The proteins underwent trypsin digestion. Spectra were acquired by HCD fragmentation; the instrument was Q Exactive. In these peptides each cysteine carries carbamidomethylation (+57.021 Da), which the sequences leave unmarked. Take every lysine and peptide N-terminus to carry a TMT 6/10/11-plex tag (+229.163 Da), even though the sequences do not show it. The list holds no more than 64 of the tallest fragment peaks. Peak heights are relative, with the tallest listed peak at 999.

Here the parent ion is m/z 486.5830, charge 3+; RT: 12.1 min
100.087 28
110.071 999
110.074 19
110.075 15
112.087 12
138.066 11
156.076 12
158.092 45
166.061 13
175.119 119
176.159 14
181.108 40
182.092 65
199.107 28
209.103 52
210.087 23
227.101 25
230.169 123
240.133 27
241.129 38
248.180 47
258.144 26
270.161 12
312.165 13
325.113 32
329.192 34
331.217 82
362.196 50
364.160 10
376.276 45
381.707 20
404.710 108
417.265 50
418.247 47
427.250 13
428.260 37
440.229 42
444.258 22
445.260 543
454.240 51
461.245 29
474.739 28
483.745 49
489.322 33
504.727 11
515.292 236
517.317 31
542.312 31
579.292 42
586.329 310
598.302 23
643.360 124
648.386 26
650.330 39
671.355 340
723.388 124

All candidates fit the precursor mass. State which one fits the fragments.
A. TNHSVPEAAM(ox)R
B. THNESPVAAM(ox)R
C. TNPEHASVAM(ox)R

Answer: C
Matched b and y fragment ions: 3 for A, 2 for B and 10 for C.

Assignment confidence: firm
Assignments: 110.071 = immonium H, 445.260 = b2, 671.355 = b4, 586.329 = y6-CH4SO, 515.292 = y5-CH4SO, 643.360 = a4, 723.388 = y7-CH4SO, 230.169 = tag ion, 175.119 = y1, 404.710 = b5^2, 331.217 = b1, 209.103 = internal-HA, 417.265 = a2, 483.745 = b7^2, 158.092 = y1-NH3, 440.229 = b6^2, 579.292 = y5, 181.108 = internal-HA-CO, 650.330 = y6, 428.260 = y4-CH4SO, 329.192 = y3-CH4SO, 542.312 = b3, 199.107 = internal-PE-CO, 474.739 = b7-H2O^2, 240.133 = internal-ASV-H2O, 258.144 = internal-ASV, 227.101 = internal-PE, 427.250 = b2-H2O, 112.087 = immonium R-NH3, 364.160 = internal-PEH